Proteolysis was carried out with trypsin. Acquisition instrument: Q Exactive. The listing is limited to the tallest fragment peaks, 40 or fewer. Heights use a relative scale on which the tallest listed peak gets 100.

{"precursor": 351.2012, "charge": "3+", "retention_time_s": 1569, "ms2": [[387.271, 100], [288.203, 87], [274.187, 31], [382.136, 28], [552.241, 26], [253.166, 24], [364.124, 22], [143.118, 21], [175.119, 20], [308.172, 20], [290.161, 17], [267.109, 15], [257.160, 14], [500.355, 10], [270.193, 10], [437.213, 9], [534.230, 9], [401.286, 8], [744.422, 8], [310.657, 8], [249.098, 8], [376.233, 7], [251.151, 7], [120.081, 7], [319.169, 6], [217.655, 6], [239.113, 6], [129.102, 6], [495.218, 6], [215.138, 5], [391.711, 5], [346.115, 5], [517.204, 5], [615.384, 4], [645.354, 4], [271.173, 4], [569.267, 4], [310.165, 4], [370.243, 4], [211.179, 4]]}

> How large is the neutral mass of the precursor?
1050.582 Da = 3 × (m/z − 1.00728).

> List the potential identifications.
HGLEDVILR [almost certain]

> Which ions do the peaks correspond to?
175.119 y1+; 288.203 y2+; 401.286 y3+; 500.355 y4+; 615.384 y5+; 744.422 y6+; 308.172 b3+; 437.213 b4+; 552.241 b5+; 270.193 y2-H2O+; 271.173 y2-NH3+; 290.161 b3-H2O+; 534.230 b5-H2O+

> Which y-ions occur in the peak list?
y1, y2, y3, y4, y5 and y6.

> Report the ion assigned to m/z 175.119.
The ion y1+ accounts for m/z 175.119: the last residue (R), charge 1+.

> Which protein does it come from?
Glucooligosaccharide oxidase, putative (AFUA_6G14340, Q4WL94, Aspergillus fumigatus), residues 310 to 318.